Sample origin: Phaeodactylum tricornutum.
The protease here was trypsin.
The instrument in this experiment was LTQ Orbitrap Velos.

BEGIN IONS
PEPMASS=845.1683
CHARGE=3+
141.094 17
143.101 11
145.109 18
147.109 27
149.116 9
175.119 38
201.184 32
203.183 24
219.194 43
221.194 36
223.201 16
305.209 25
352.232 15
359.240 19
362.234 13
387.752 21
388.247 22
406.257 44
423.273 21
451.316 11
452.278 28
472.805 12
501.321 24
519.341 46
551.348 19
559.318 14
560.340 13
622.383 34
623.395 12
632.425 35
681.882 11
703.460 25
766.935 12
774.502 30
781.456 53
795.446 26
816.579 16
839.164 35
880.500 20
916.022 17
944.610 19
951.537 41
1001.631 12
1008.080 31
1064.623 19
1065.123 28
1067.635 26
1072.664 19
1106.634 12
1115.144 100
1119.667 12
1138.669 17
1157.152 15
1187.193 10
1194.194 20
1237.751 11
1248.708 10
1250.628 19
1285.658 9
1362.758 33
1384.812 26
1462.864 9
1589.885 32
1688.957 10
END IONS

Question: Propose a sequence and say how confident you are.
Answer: [iTRAQ8plex]-TIIAAAVGAVNEQK[iTRAQ8plex]AEAIR (0.99)

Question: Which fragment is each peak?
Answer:
m/z 175.119: y1
m/z 305.209: whole tag
m/z 359.240: y3
m/z 406.257: b1
m/z 519.341: b2
m/z 559.318: y5
m/z 560.340: y7^2+
m/z 632.425: b3
m/z 681.882: y9^2+
m/z 703.460: b4
m/z 766.935: y11^2+
m/z 774.502: b5
m/z 795.446: y12^2+
m/z 839.164: precursor-H2O^3+
m/z 880.500: y14^2+
m/z 916.022: y15^2+
m/z 944.610: b7
m/z 951.537: y16^2+
m/z 1001.631: b8
m/z 1008.080: y17^2+
m/z 1064.623: y18^2+
m/z 1065.123: y18^2+ isotope
m/z 1072.664: b9
m/z 1115.144: b17-NH3^2+
m/z 1119.667: y7
m/z 1248.708: y8
m/z 1362.758: y9
m/z 1589.885: y12
m/z 1688.957: y13